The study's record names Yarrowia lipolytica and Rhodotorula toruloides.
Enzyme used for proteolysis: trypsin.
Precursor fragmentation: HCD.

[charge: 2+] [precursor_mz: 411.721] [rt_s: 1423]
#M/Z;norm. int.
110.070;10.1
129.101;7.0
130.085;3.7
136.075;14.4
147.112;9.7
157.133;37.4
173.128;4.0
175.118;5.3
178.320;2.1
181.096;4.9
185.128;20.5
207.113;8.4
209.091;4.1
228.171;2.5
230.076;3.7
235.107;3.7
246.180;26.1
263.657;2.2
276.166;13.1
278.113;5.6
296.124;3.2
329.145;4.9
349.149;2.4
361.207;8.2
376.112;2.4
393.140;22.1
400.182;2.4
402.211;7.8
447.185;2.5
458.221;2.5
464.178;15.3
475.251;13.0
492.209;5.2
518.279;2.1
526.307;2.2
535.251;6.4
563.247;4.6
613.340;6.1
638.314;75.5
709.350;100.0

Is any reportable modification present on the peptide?
Nope.

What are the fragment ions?
129.10	y1-H2O+
130.09	y1-NH3+
136.08	immonium Y
147.11	y1+
157.13	a2+
185.13	b2+
207.11	int AY-CO
228.17	y2-H2O+
230.08	int ND
235.11	int AY
246.18	y2+
278.11	int YN
329.15	int NDV
349.15	int AYN
361.21	y3+
393.14	int YND
458.22	y4-NH3+
464.18	int AYND
475.25	y4+
492.21	int YNDV
638.31	y5+
709.35	y6+

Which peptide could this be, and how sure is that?
1. IAYNDVK [firm]

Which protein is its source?
Creatinase/aminopeptidase (AAT19DRAFT_9594, A0A2T0A2N5, Rhodotorula toruloides), residues 555 to 561; the same sequence is also encoded elsewhere (other genes: 3).